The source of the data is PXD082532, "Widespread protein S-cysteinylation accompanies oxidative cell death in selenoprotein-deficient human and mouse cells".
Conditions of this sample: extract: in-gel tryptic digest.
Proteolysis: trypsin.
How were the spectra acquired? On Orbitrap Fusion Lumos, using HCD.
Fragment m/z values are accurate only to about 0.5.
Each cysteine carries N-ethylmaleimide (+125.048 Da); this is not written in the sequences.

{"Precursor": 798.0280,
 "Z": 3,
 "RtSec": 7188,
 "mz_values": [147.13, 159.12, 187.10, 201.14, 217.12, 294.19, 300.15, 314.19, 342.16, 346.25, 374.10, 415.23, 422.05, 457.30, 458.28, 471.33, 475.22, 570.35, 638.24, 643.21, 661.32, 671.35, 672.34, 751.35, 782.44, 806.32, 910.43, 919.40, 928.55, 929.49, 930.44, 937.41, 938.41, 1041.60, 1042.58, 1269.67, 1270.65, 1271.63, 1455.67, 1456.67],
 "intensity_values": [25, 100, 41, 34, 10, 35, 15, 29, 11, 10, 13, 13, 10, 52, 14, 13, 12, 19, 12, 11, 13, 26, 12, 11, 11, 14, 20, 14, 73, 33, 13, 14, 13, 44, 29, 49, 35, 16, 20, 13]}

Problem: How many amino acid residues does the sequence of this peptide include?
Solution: Residues: 18.

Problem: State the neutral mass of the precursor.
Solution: Take the m/z, subtract 1.00728, multiply what remains by 3, and you get 2391.062 Da.

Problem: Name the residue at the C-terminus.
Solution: K = lysine.

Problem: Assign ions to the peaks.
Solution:
y1 147.13
Imm-W 159.12
b2 187.10
y2 294.19
y3 457.30
y3 M+1 458.28
y4 570.35
b6-H2O 643.21
b6 661.32
y5 671.35
y5 M+1 672.34
y6-NH3 782.44
b7-H2O 806.32
y7-H2O 910.43
b8-H2O 919.40
y7 928.55
y7 M+1 929.49
b8 937.41
y8 1041.60
y8 M+1 1042.58
y9 1269.67
y9 M+1 1270.65
y10 1455.67
y10 M+1 1456.67

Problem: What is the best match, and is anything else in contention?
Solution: GETDEEYLWCIEQTLYFK
Confidence in the match: 99%
Not ruled out: none found

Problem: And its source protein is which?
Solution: Adenosylhomocysteinase (AHCY, P23526, Homo sapiens), residues 104 to 121.

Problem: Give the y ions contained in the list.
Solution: y1, y2, y3, y4, y5, y7, y8, y9 and y10.

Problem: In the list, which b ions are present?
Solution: b2, b6 and b8.